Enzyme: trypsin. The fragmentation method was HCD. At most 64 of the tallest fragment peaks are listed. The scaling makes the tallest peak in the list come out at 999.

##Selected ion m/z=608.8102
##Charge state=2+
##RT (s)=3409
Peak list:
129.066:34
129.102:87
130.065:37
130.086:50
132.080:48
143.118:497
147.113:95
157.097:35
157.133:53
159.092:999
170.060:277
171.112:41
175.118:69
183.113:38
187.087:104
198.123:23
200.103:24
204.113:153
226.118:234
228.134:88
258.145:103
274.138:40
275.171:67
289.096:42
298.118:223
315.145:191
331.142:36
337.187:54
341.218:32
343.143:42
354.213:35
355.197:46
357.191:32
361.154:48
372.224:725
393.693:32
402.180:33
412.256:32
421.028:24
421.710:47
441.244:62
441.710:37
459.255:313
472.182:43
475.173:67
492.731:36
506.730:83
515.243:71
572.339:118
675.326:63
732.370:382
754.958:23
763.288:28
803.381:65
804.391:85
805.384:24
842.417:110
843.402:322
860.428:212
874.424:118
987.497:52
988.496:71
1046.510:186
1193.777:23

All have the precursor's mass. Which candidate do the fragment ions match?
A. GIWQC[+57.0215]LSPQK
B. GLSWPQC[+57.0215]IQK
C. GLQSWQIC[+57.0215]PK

GIWQC[+57.0215]LSPQK, choice A.

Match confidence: 99%
Interpreted peaks: 129.10 is y(1)-H2O, 130.09 is y(1)-NH3, 143.12 is a(2), 147.11 is y(1), 159.09 is immonium W, 171.11 is b(2), 198.12 is int PQ-CO, 226.12 is int PQ, 258.15 is y(2)-NH3, 275.17 is y(2), 289.10 is int QC[+57.0215], 315.15 is int WQ, 343.14 is int C[+57.0215]LS-H2O, 354.21 is y(3)-H2O, 355.20 is y(3)-NH3, 357.19 is b(3), 361.15 is int C[+57.0215]LS, 372.22 is y(3), 402.18 is int QC[+57.0215]L, 421.71 is y(7)-H2O++, 441.24 is y(4)-H2O, 459.26 is y(4), 475.17 is int WQC[+57.0215], 515.24 is y(8)-NH3++, 572.34 is y(5), 732.37 is y(6), 842.42 is y(7)-H2O, 843.40 is y(7)-NH3, 860.43 is y(7), 1046.51 is y(8)